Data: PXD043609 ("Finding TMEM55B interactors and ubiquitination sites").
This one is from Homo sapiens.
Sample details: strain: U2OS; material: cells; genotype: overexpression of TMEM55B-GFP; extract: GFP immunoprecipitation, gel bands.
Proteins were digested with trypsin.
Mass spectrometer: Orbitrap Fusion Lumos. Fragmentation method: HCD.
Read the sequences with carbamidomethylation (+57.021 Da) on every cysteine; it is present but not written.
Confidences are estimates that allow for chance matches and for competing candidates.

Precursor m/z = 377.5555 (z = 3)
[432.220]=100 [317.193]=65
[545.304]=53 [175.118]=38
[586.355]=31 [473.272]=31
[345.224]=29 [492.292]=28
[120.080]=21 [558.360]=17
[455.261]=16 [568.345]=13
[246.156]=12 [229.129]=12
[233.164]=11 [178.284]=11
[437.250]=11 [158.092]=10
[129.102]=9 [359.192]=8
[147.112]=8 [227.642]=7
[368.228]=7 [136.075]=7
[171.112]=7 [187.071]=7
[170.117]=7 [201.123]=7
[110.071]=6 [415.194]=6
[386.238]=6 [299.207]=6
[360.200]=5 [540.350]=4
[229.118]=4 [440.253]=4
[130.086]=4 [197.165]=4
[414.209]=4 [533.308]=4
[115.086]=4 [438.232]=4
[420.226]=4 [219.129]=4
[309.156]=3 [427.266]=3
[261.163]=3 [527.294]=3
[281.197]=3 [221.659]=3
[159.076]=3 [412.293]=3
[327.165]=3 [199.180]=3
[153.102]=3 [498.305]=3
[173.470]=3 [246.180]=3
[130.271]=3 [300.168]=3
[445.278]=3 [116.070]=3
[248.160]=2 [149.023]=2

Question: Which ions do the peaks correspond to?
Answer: 175.118 -> y1 +R; 246.156 -> y2 +A; 317.193 -> y3 +A; 432.220 -> y4 +D; 545.304 -> y5 +L; 299.207 -> b3 +KGL; 386.238 -> b4 +S; 473.272 -> b5 +S; 586.355 -> b6 +I; 158.092 -> y1-NH3; 229.129 -> y2-NH3; 300.168 -> y3-NH3; 414.209 -> y4-H2O; 415.194 -> y4-NH3; 527.294 -> y5-H2O; 281.197 -> b3-H2O; 368.228 -> b4-H2O; 455.261 -> b5-H2O; 568.345 -> b6-H2O; 445.278 -> a5; 558.360 -> a6; 159.076 -> int. DA-CO; 171.112 -> int. GL; 187.071 -> int. DA; 201.123 -> int. LS; 229.118 -> int. LD

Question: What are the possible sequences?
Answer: KGLSSILDAAR
ID confidence: 0.99
Lower-ranked matches: none

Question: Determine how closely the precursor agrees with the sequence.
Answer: Error -0.8 ppm vs. calculated m/z 377.5558.

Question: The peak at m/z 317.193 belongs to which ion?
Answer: Peak m/z 317.193 -> y3: the last 3 residues (AAR), charge 1+.

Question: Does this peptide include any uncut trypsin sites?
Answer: Cleavage did not occur after K1; the total is 1.